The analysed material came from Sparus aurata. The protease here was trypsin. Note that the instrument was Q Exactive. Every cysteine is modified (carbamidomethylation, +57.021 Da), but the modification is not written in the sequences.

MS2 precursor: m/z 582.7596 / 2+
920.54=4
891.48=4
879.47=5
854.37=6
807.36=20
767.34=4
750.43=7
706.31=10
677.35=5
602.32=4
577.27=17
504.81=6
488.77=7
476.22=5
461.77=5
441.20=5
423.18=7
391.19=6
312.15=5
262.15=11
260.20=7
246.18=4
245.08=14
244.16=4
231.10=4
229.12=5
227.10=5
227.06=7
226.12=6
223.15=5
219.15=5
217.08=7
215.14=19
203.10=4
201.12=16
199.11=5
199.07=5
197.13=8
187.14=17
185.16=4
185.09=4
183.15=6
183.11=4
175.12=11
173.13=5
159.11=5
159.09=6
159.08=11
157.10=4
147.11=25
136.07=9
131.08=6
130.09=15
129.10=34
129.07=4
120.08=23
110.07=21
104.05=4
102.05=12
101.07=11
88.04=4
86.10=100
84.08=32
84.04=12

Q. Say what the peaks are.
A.
84.04 → imm. E-H2O
86.10 → imm. L/I
88.04 → imm. D
102.05 → a1
159.09 → imm. W
175.12 → y1
217.08 → a2
227.06 → b2-H2O
245.08 → b2
262.15 → y2
391.19 → y3
441.20 → b4-H2O
577.27 → y4
706.31 → y5
807.36 → y6

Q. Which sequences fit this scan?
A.
1. EDITEWESR (0.99)

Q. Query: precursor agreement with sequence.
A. Error -4.1 ppm vs. calculated m/z 582.7620.

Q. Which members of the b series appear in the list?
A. b2.